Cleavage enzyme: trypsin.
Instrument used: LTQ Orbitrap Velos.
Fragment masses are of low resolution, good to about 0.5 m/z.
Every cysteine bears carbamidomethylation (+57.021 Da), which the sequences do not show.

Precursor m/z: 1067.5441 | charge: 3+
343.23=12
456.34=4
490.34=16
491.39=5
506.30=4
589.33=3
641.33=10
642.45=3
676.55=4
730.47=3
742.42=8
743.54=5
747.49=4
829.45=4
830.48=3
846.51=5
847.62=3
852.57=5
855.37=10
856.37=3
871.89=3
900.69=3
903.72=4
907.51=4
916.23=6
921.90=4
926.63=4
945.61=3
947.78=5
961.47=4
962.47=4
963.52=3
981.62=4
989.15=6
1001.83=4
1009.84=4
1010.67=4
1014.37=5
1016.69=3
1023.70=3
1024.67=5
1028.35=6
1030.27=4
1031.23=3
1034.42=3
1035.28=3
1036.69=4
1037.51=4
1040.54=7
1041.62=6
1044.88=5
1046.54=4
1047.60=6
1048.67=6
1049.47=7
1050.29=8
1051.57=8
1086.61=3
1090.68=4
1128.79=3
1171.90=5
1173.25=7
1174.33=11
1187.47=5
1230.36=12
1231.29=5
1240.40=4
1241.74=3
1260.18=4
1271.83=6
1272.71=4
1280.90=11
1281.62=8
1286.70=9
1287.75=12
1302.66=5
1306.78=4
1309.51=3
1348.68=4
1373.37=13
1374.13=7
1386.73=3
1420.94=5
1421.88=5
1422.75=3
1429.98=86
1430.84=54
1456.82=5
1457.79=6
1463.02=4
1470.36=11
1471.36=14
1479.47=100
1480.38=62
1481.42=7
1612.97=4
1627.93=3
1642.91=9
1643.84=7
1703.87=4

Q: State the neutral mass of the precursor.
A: (m/z − 1.00728) × 3 = 3199.610 Da.

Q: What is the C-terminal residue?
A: Lysine, written K.

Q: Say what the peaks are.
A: 343.23 (y(3)), 456.34 (y(4)), 641.33 (y(6)), 742.42 (y(7)), 855.37 (y(8)), 926.63 (y(9)), 1040.54 (y(10)), 1046.54 (b(10)), 1703.87 (b(16)), 1230.36 (b(24)^2), 1280.90 (b(25)^2), 1373.37 (b(27)^2), 1429.98 (b(28)^2), 1479.47 (b(29)^2), 1470.36 (b(29)-H2O^2), 642.45 (y(6) iso1), 743.54 (y(7) iso1), 856.37 (y(8) iso1), 1041.62 (y(10) iso1)

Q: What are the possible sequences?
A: HIGPDAAQQQEMLNAVGAESLNALTGQIVPK
Est. probability: 98%
Other contenders: none

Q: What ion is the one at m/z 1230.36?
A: m/z 1230.36 corresponds to b(24)^2, i.e. the first 24 residues (HIGPDAAQQQEMLNAVGAESLNAL), charge 2+.

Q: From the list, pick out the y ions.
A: y3, y4, y6, y7, y8, y9 and y10.

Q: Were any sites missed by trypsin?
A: Zero.